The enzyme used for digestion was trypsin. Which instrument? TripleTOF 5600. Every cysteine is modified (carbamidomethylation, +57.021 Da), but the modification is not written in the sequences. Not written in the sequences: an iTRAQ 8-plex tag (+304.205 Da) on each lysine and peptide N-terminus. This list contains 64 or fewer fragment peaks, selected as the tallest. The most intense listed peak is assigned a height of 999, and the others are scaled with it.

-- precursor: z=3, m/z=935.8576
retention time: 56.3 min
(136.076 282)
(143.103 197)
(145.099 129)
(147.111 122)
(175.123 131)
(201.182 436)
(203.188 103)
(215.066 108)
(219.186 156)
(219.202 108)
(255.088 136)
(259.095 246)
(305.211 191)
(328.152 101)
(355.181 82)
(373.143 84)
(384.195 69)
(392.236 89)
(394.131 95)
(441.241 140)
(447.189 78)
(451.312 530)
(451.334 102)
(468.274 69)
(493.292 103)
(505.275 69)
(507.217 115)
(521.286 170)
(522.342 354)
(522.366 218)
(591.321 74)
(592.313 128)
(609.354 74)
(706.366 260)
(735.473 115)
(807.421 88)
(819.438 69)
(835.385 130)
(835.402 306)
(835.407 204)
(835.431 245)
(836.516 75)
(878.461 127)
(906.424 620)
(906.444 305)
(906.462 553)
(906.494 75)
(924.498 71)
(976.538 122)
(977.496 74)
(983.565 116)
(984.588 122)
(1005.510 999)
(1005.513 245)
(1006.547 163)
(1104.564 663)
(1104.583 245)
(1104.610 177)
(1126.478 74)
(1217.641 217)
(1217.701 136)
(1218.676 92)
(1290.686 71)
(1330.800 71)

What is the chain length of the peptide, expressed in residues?
20 residues.

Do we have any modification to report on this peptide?
No, none to report.

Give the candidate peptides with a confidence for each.
SEANEAVVLLYDDVFTNVAK
P(correct): 99%

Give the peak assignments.
451.312 [y1]; 836.516 [y5]; 521.286 [b2]; 706.366 [b4]; 835.407 [b5]; 906.444 [b6]; 1005.513 [b7]; 1104.583 [b8]; 493.292 [a2]; 136.076 [Y immonium]; 305.211 [intact tag]

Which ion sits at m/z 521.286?
The peak at m/z 521.286 is assigned to b2, which represents the first 2 residues (SE), charge 1+.

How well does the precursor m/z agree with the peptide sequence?
The m/z should be 935.8425 in theory, so the error is +16.1 ppm.

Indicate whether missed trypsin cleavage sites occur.
Count: 0.